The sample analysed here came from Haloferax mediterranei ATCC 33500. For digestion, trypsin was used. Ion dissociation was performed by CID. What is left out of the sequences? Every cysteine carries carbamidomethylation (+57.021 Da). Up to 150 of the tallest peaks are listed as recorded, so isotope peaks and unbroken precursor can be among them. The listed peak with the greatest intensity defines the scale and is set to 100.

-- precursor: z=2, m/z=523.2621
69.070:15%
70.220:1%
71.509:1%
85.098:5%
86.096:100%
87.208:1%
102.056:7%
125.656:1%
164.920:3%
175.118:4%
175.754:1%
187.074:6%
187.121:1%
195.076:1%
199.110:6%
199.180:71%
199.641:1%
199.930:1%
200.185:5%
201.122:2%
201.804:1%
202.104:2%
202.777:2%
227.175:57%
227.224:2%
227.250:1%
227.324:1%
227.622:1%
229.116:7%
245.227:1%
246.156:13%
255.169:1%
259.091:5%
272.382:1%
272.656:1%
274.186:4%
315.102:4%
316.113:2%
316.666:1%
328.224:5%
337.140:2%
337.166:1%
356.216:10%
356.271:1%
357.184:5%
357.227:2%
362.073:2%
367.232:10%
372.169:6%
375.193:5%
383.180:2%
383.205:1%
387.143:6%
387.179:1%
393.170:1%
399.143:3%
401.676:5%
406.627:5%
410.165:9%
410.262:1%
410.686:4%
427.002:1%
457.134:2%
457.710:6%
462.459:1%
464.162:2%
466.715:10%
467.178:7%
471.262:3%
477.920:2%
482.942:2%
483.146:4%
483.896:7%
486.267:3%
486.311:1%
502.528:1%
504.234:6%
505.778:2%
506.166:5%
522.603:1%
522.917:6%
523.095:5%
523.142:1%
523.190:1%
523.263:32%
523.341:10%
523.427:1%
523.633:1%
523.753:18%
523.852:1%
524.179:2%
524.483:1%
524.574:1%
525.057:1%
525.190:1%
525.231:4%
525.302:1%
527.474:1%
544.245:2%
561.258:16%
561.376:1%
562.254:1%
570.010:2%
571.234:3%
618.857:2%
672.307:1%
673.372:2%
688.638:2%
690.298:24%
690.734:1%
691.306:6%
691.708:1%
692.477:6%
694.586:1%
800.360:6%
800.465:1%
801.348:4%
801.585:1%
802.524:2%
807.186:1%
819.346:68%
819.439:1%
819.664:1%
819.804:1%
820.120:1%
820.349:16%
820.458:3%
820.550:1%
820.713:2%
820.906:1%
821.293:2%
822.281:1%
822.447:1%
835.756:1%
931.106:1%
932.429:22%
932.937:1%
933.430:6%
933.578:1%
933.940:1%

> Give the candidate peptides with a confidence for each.
ILEEGEEAR
Certainty: confident, 99%

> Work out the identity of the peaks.
ion	m/z
imm(L/I)	86.096
y1	175.118
a2	199.180
a2 isotope	200.185
b2	227.175
y2	246.156
internal-EE	259.091
internal-EEG	316.113
a3	328.224
y6-NH3^2	337.140
b3	356.216
y3-H2O	357.184
y3	375.193
y8-H2O^2	457.710
y8^2	466.715
y4	504.234
y5-NH3	544.245
y5	561.258
y6-H2O	672.307
y6	690.298
y6 isotope	691.306
b7	800.360
y7-H2O	801.348
y7	819.346
y8	932.429
y8 isotope	933.430